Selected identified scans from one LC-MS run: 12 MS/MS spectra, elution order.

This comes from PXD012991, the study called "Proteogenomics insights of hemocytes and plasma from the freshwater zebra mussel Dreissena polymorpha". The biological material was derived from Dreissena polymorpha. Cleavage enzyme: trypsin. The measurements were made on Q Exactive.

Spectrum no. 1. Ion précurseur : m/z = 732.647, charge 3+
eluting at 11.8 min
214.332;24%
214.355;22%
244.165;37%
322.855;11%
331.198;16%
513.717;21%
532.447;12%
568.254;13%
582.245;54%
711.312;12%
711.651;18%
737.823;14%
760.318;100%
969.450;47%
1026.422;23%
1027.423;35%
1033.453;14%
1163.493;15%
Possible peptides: {"RGGGETSDHEHPVDM(ox)EDSPK": "90%"}
Modified residues: oxidation on M15
Molecular formula: C87H134N28O37S
Monoisotopic mass: 2194.9185 Da
Matched intensity: 76%
Ion assignments:
760.318,b8
582.245,b11^2
969.450,y9-CH4SO
244.165,y2
1026.422,b10
513.717,b10^2
711.651,precursor-CH4SO^3 M+1
331.198,y3
1163.493,b11
1033.453,y9
737.823,b14^2
711.312,precursor-CH4SO^3

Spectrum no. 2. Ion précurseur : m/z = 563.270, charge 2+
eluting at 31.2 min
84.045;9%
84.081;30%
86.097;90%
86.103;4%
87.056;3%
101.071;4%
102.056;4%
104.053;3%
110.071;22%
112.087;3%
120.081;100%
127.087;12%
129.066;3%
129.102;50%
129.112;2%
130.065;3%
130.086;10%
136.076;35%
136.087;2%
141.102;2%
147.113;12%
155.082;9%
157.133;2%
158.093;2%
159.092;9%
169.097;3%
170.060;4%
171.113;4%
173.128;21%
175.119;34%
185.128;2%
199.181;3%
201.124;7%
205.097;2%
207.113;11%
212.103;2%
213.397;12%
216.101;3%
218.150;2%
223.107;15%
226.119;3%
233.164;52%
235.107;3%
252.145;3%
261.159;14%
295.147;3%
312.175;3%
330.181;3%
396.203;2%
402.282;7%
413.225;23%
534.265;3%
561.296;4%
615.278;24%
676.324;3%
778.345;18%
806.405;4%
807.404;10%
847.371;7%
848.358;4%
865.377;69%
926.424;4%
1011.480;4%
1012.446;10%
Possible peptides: {"LFSYSDTHR": "99%"}
Modified residues: none
Molecular formula: C50H72N14O16
Monoisotopic mass: 1124.5251 Da
Matched intensity: 64%
Ion assignments:
120.081,F immonium
86.097,L/I immonium
865.377,y7
233.164,a2
136.076,Y immonium
175.119,y1
615.278,y5
413.225,y3
110.071,H immonium
778.345,y6
261.159,b2
207.113,int(FS-CO)
1012.446,y8
847.371,y7-H2O
848.358,y7-NH3
235.107,int(FS)
330.181,b3-H2O
312.175,y2
112.087,R-NH3 immonium
295.147,y2-NH3
396.203,y3-NH3
158.093,y1-NH3
129.112,R immonium

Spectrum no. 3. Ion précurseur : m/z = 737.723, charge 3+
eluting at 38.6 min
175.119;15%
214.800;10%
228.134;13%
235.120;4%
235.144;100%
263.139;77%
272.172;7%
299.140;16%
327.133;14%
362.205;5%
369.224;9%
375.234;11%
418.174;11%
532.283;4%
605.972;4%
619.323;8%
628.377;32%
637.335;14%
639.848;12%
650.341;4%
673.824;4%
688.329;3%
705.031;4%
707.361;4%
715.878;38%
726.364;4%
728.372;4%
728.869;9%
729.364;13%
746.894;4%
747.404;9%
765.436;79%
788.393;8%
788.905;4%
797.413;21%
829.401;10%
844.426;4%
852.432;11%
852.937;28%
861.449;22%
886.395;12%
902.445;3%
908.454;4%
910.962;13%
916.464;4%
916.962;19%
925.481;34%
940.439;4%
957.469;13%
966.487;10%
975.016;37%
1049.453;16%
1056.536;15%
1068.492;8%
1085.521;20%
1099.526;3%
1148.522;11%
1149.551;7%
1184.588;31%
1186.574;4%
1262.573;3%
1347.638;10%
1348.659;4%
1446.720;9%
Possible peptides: {"VYVQQTVDRLEDHPIRDK": "99%"}
Modified residues: none
Molecular formula: C96H155N29O31
Monoisotopic mass: 2210.1444 Da
Matched intensity: 55%
Ion assignments:
235.144,a2
765.436,y6
263.139,b2
975.016,y16^2
925.481,y15^2
628.377,y5
852.937,y14-NH3^2
861.449,y14^2
797.413,y13^2
916.962,y15-NH3^2
1056.536,y17^2
228.134,int(VQ)
639.848,y10^2
1446.720,b12
362.205,b3
746.894,y12^2
788.905,y13-NH3^2
235.120,int(HP)
650.341,y16^3
916.464,y15-H2O^2

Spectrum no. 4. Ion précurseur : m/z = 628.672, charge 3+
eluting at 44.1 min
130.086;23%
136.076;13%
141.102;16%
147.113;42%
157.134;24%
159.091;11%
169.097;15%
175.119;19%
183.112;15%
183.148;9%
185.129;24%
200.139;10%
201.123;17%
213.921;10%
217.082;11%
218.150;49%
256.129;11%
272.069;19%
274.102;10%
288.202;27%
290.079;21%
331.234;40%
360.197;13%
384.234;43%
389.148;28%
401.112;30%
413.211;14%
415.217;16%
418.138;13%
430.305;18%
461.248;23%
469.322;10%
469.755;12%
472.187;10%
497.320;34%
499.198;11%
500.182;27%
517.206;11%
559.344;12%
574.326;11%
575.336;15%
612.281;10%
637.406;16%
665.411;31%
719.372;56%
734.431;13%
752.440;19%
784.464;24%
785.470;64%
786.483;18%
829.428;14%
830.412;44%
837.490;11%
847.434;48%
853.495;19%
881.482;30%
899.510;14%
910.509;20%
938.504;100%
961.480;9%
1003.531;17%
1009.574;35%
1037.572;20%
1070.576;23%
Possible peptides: {"LNRIPASEGVQC(cam)EVLAK": "99%"}
Modified residues: carbamidomethylation on C12
Molecular formula: C80H138N24O26S
Monoisotopic mass: 1882.9935 Da
Matched intensity: 64%
Ion assignments:
938.504,b9
719.372,y6
218.150,y2
847.434,y7
830.412,y7-NH3
384.234,b3
147.113,y1
331.234,y3
1009.574,a10
497.320,b4
665.411,b6
881.482,b8
389.148,int(C(cam)EV)
130.086,y1-NH3
290.079,int(C(cam)E)
1037.572,b10
910.509,a9
752.440,b7
272.069,int(C(cam)E-H2O)
430.305,y4
201.123,y2-NH3
1003.531,y9
415.217,y7-H2O^2
141.102,int(PA-CO)
169.097,int(PA)
829.428,y7-H2O
734.431,b7-H2O
418.138,int(QC(cam)E)
469.755,b9^2
559.344,y5
517.206,int(VQC(cam)E)
217.082,int(SE)
256.129,int(PAS)
200.139,a2
274.102,int(SEG)
469.322,a4
Looks chimeric with: LAGNNPLLTGQR, charge 2, m/z 627.35; its peaks: y1 175.119, b2 185.129, y3 360.197, y4 461.248, y5 574.326, y7 784.464

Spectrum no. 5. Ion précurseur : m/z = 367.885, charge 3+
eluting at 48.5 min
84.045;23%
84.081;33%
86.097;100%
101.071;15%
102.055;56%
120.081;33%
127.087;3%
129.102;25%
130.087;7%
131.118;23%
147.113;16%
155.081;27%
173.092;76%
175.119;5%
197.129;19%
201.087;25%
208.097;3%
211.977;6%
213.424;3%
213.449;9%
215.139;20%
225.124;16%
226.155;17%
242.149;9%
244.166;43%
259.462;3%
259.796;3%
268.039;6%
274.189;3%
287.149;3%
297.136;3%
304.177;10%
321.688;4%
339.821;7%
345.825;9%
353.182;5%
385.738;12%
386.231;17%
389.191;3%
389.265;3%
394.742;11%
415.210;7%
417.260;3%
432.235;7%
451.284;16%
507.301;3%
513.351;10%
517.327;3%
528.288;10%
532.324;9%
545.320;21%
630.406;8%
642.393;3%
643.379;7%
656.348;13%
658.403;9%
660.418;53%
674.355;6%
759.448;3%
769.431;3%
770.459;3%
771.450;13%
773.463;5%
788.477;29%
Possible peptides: {"AELQFRIPK": "99%"}
Modified residues: none
Molecular formula: C51H84N14O13
Monoisotopic mass: 1100.6342 Da
Matched intensity: 70%
Ion assignments:
86.097,L/I immonium
173.092,a2
102.055,E immonium
660.418,y5
244.166,y2
120.081,F immonium
84.081,K-NH3 immonium
788.477,y6
129.102,y1-H2O
201.087,b2
84.045,E-H2O immonium
545.320,int(LQFR)
386.231,y6-NH3^2
226.155,y2-H2O
147.113,y1
451.284,y7^2
101.071,Q immonium
771.450,y6-NH3
394.742,y6^2
513.351,y4
304.177,int(FR)
242.149,int(LQ)
130.087,y1-NH3
432.235,int(QFR)
417.260,int(FRI)

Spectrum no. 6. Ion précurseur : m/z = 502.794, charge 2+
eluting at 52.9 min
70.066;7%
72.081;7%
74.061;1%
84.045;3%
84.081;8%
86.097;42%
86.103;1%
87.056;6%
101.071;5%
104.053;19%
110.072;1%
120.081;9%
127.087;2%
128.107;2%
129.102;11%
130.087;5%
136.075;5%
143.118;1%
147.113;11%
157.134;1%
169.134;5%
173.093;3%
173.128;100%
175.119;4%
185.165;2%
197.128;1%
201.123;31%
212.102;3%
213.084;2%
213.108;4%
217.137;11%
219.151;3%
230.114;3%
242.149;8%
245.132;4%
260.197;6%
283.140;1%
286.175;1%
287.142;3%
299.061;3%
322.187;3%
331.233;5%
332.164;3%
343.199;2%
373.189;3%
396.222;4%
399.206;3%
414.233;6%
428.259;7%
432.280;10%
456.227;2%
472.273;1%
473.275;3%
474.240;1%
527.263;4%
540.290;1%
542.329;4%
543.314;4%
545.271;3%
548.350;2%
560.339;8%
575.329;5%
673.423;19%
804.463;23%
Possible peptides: {"SLMLQTAIK": "99%"}
Modified residues: none
Molecular formula: C44H81N11O13S
Monoisotopic mass: 1003.5736 Da
Matched intensity: 77%
Ion assignments:
173.128,a2
86.097,L/I immonium
201.123,b2
804.463,y7
104.053,M immonium
673.423,y6
129.102,y1-H2O
147.113,y1
217.137,int(LM-CO)
432.280,y4
84.081,K-NH3 immonium
560.339,y5
242.149,int(LQ)
414.233,int(LQTA)
260.197,y2
130.087,y1-NH3
101.071,Q immonium
331.233,y3
245.132,int(LM)
543.314,y5-NH3
542.329,y5-H2O
373.189,int(MLQ)
212.102,int(QT-H2O)
230.114,int(QT)
173.093,int(TA)
84.045,Q-NH3 immonium
332.164,b3
343.199,int(LQT)
474.240,int(MLQT)
74.061,T immonium
286.175,int(TAI)

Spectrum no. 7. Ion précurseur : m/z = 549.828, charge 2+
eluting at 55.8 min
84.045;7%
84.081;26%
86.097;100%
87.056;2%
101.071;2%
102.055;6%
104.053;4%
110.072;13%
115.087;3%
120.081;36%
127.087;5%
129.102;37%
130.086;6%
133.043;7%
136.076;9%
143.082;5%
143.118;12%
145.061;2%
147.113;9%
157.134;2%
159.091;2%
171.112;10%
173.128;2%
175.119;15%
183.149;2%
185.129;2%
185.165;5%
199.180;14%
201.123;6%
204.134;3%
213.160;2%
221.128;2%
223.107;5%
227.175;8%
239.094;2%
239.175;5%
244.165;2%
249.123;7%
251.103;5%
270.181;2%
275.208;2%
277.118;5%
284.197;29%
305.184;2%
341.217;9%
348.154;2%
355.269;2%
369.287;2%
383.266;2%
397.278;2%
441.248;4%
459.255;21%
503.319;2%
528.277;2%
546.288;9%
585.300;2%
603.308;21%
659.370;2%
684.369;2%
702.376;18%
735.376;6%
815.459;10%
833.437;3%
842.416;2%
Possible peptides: {"GLLLVGSPGTGK": "99%"}
Modified residues: none
Molecular formula: C49H87N13O15
Monoisotopic mass: 1097.6445 Da
Matched intensity: 66%
Ion assignments:
86.097,L/I immonium
129.102,y1-H2O
284.197,b3
84.081,K-NH3 immonium
459.255,y5
603.308,y7
702.376,y8
199.180,int(LL-CO)
143.118,a2
815.459,y9
171.112,b2
147.113,y1
546.288,y6
227.175,int(LL)
130.086,y1-NH3
185.165,int(LV-CO)
441.248,y5-H2O
204.134,y2
397.278,b4
305.184,y3
585.300,y7-H2O
684.369,y8-H2O
145.061,int(GS)
369.287,a4
270.181,int(LVG)
213.160,int(LV)
383.266,int(LLVG)
528.277,y6-H2O

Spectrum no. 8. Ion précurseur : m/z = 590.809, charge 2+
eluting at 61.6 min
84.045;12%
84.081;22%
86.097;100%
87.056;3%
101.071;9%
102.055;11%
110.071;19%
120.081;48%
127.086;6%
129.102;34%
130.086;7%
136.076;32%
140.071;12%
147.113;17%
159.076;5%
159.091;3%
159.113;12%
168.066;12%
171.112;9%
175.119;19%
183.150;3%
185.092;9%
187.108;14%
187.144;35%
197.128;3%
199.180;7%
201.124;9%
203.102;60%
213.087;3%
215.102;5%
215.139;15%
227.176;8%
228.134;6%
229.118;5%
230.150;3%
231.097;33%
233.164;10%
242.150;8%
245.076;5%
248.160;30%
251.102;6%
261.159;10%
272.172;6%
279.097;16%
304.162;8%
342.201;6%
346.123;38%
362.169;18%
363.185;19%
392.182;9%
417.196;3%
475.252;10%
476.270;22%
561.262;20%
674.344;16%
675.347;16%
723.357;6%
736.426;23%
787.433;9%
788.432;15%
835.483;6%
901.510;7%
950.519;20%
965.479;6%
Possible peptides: {"TEDVFIIDTK": "99%"}
Modified residues: none
Molecular formula: C53H85N11O19
Monoisotopic mass: 1179.6023 Da
Matched intensity: 63%
Ion assignments:
86.097,L/I immonium
203.102,a2
120.081,F immonium
346.123,b3
129.102,y1-H2O
231.097,b2
248.160,y2
736.426,y6
84.081,K-NH3 immonium
476.270,y4
950.519,y8
363.185,y3
362.169,int(DVF)
147.113,y1
187.108,int(DV-CO)
84.045,E-H2O immonium
102.055,E immonium
261.159,int(FI)
475.252,int(DVFI)
233.164,int(FI-CO)
201.124,int(ID-CO)
227.176,int(II)
199.180,int(II-CO)
130.086,y1-NH3
835.483,y7
342.201,int(IID)
229.118,int(ID)
215.102,int(DV)
245.076,int(ED)
230.150,y2-H2O
213.087,b2-H2O

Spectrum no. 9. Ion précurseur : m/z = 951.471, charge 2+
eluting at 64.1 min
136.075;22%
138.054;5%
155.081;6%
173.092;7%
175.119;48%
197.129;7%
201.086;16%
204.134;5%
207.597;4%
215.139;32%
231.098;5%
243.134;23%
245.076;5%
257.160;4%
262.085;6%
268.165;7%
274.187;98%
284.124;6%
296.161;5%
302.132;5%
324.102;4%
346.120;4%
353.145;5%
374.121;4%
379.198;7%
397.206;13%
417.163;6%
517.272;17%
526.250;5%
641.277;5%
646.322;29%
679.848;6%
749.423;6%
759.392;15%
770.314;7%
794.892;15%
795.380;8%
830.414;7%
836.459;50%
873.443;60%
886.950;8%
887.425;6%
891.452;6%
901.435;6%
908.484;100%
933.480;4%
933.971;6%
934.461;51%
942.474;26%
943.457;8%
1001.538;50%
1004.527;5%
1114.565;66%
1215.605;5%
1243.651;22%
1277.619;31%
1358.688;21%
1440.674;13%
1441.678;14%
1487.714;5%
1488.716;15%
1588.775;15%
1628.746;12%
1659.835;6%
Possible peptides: {"ELATEDELKNIEQDVR": "90%"}
Modified residues: none
Molecular formula: C79H132N22O32
Monoisotopic mass: 1900.9378 Da
Matched intensity: 55%
Ion assignments:
274.187,y2
873.443,y7
1001.538,y8
175.119,y1
215.139,a2
646.322,y5
942.474,precursor-H2O^2
243.134,b2
1243.651,y10
1358.688,y11
517.272,y4
1588.775,y13
794.892,y13^2
759.392,y6
397.206,b4-H2O
1628.746,b14
886.950,y15^2
173.092,int(AT)
770.314,b7-H2O
830.414,y14^2
1659.835,y14
679.848,y11^2
284.124,int(ATE-H2O)
155.081,int(AT-H2O)
417.163,int(ATED)
302.132,int(ATE)
1487.714,y12
231.098,int(TE)
296.161,b3-H2O
641.277,b6-H2O
245.076,int(ED)
526.250,b5-H2O
374.121,int(EDE)
257.160,y2-NH3

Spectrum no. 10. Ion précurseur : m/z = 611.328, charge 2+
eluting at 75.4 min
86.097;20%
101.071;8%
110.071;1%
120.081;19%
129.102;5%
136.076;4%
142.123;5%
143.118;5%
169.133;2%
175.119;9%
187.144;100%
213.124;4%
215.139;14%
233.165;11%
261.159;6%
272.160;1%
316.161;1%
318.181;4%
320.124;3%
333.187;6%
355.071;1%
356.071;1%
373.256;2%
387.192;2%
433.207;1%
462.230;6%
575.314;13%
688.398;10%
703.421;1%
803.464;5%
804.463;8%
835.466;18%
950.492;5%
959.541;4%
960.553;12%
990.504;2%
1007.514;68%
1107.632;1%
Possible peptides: {"TIGDFLLESAR": "99%"}
Modified residues: none
Molecular formula: C54H88N14O18
Monoisotopic mass: 1220.6401 Da
Matched intensity: 80%
Ion assignments:
187.144,a2
1007.514,y9
86.097,L/I immonium
120.081,F immonium
835.466,y7
215.139,b2
575.314,y5
233.165,int(FL-CO)
688.398,y6
175.119,y1
333.187,y3
462.230,y4
261.159,int(FL)
950.492,y8
320.124,int(GDF)
272.160,b3
316.161,y3-NH3
433.207,int(IGDF)

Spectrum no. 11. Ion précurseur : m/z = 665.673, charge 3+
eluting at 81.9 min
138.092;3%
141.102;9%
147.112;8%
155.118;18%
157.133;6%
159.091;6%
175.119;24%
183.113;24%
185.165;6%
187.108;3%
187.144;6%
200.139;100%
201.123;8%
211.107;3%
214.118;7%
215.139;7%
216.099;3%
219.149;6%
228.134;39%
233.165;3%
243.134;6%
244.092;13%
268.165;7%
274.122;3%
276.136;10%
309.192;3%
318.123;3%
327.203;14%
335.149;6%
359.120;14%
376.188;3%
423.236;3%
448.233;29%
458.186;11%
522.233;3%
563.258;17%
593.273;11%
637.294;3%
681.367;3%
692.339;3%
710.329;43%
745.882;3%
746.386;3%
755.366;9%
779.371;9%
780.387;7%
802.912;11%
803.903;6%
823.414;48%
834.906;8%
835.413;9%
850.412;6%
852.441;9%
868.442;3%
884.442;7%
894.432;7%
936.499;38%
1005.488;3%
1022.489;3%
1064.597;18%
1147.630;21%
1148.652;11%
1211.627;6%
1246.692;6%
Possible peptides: {"NLVNEDVM(ox)KLLFDLC(cam)R": "99%"}
Modified residues: oxidation on M8 and carbamidomethylation on C15
Molecular formula: C86H143N23O27S2
Monoisotopic mass: 1993.9965 Da
Matched intensity: 71%
Ion assignments:
200.139,a2
823.414,y6
710.329,y5
228.134,b2
936.499,y7
448.233,y3
175.119,y1
1147.630,y9-CH4SO
1064.597,y8
563.258,y4
327.203,b3
359.120,int(NED)
244.092,int(NE)
802.912,y13-CH4SO^2
458.186,int(VNED)
276.136,int(M(ox)K)
835.413,y13^2 M+1
852.441,y14-CH4SO^2
834.906,y13^2
214.118,int(VN)
884.442,y14^2
335.149,y2
1246.692,y10-CH4SO
1211.627,y9
318.123,y2-NH3
274.122,int(LC(cam))
211.107,b2-NH3
216.099,int(NE-CO)
423.236,b4-H2O
309.192,b3-H2O
376.188,int(LFD)

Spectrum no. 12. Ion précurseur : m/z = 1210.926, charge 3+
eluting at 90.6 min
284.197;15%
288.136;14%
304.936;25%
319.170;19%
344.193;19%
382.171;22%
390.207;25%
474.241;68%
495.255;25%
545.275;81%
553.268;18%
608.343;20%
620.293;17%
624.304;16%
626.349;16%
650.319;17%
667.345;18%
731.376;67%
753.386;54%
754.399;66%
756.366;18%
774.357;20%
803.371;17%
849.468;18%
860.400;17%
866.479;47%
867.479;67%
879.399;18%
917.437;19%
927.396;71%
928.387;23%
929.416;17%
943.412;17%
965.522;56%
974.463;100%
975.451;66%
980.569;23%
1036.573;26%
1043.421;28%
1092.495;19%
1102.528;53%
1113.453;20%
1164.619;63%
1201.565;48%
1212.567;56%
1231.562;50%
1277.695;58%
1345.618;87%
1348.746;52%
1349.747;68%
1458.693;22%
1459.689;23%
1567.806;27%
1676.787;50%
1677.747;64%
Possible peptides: {"SNPTLLQLISQNQEQFISMLNEQGGESVAGGQGR": "90%"}
Modified residues: none
Molecular formula: C152H248N46O55S
Monoisotopic mass: 3629.7744 Da
Matched intensity: 43%
Ion assignments:
974.463,y11
1345.618,y14
545.275,y6
474.241,y5
867.479,b8
731.376,y8
754.399,b7
1102.528,y12
1231.562,y13
1676.787,y17
495.255,b5-H2O
980.569,b9
1459.689,y15 M+1
1458.693,y15
382.171,b4-H2O
608.343,b6-H2O
917.437,y10
849.468,b8-H2O
626.349,b6